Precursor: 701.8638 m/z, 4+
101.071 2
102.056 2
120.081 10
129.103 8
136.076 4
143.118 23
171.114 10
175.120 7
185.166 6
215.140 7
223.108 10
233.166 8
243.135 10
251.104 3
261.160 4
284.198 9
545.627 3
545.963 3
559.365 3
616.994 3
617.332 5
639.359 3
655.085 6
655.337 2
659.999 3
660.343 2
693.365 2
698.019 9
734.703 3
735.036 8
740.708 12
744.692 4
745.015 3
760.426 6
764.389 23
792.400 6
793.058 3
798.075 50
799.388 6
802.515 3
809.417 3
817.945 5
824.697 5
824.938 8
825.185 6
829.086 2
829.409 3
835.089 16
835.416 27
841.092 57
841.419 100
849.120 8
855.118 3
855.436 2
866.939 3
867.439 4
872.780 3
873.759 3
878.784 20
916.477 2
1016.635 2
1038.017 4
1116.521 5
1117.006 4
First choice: GLIETAQNEVDDIERQYRDGIITR
Confidence: 99%
Modifications: none
Protein match: DNA-directed RNA polymerase subunit beta' (rpoC, Q727C6)
Taxon: Nitratidesulfovibrio vulgaris
Measured neutral mass: 2803.426 Da
Peak identities: 175.120: y1 | 559.365: y5 | 639.359: y10++ | 760.426: y12++ | 817.945: y13++ | 545.627: y13+++ | 616.994: y15+++ | 659.999: y16+++ | 698.019: y17+++ | 740.708: y18+++ | 764.389: y19+++ | 798.075: y20+++ | 841.092: y21+++ | 878.784: y22+++ | 916.477: y23+++ | 171.114: b2 | 284.198: b3 | 866.939: y14-NH3++ | 1038.017: y17-NH3++ | 809.417: b8-H2O | 143.118: a2 | 215.140: int. IT | 243.135: int. IE | 101.071: imm. Q | 102.056: imm. E | 136.076: imm. Y | 545.963: y13+++ M+1 | 617.332: y15+++ M+1 | 867.439: y14-NH3++ M+1

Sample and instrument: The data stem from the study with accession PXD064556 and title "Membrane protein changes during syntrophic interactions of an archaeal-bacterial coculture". Organisms in this study: Nitratidesulfovibrio vulgaris str. Hildenborough and Methanococcus maripaludis S2. Recorded for this sample: material: whole cells; medium: CCMA medium, anaerobic, 37 °C; time: stationary phase. Enzymatic digestion was performed using trypsin. The peptide ions were fragmented by HCD; the mass spectrometer was Orbitrap Exploris 480.